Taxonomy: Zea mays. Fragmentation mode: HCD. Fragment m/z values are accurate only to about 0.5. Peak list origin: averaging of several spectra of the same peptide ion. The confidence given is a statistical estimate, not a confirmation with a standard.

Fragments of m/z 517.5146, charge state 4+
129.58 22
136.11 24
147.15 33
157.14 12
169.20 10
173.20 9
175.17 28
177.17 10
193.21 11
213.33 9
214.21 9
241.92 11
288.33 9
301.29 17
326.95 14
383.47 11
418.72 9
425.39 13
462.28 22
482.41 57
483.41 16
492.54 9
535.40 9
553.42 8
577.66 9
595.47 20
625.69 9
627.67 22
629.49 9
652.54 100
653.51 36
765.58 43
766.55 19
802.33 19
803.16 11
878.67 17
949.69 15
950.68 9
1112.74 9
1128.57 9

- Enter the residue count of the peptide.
  Peptide length = 19 residues.

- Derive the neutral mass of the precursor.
  Applying (m/z − 1.00728) × 4 yields 2066.029 Da.

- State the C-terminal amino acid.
  R, that is, arginine.

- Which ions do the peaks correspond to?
  288.33 y2 | 425.39 y3 | 213.33 y3^2 | 482.41 y4 | 241.92 y4^2 | 595.47 y5 | 652.54 y6 | 326.95 y6^2 | 765.58 y7 | 383.47 y7^2 | 878.67 y8 | 949.69 y9 | 1112.74 y10 | 625.69 y11^2 | 301.29 b4-H2O | 147.15 a2 | 157.14 b2-H2O or y1-H2O | 175.17 y1 or b2 | 136.11 immonium Y | 483.41 y4 isotope | 653.51 y6 isotope | 766.55 y7 isotope | 950.68 y9 isotope

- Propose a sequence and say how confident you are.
  SSGSQQQDHYALLGLGHLR
Est. probability: 0.99

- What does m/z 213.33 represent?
  At m/z 213.33 the ion is y3^2, which denotes the last 3 residues (HLR), charge 2+.

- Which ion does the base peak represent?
  The ion at m/z 652.54 is y6, corresponding to the last 6 residues (GLGHLR), charge 1+.